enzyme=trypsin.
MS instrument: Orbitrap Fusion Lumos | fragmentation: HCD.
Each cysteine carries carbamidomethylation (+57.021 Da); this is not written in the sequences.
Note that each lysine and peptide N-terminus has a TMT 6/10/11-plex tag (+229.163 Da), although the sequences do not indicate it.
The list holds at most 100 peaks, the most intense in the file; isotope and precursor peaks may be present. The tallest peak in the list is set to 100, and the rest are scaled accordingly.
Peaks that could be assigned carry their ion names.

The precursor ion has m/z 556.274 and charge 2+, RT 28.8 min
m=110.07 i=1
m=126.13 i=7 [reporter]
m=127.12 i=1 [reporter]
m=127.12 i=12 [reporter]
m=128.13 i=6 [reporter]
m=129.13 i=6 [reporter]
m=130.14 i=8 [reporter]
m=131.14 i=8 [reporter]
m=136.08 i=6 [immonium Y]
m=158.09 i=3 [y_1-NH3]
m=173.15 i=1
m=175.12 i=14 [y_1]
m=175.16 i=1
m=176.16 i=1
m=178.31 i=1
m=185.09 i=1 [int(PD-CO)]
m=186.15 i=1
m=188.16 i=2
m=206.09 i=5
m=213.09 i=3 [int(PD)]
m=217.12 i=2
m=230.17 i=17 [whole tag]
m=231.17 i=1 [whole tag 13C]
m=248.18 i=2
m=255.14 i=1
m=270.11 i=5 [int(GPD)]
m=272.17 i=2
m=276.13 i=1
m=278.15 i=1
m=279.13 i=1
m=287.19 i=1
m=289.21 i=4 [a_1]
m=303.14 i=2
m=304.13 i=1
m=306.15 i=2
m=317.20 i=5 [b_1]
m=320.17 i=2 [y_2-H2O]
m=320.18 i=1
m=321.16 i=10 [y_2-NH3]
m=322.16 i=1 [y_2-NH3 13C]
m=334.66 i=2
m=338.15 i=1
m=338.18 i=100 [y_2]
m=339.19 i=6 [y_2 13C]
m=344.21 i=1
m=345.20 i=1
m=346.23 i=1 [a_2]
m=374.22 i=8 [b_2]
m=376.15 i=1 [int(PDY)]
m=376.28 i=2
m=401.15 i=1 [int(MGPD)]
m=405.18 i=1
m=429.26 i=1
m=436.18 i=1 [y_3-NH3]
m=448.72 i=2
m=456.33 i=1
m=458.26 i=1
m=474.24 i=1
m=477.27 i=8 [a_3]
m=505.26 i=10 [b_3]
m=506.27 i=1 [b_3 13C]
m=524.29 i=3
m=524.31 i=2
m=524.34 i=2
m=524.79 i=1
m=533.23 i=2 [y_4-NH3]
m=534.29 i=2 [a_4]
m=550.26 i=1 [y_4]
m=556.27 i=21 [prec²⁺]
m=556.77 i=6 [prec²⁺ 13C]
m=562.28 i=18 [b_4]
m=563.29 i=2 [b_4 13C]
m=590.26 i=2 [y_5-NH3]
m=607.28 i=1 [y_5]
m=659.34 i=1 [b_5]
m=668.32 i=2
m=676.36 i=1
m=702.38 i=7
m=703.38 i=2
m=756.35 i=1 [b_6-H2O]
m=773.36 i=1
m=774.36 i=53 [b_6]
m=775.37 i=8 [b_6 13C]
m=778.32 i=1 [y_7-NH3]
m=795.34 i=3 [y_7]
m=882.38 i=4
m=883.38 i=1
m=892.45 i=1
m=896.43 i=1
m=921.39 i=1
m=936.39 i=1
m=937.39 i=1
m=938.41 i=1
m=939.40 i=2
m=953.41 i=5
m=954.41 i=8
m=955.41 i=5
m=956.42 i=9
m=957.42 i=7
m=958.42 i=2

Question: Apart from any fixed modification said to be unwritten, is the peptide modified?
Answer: No modification to report.

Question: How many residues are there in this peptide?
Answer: Its length is 8 residues.

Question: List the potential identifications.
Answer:
- SGMGPDYR, probability 0.99

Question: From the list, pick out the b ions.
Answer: b1, b2, b3, b4, b5 and b6.

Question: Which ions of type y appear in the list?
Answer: y1, y2, y4, y5 and y7.

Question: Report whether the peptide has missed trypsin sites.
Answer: No, none.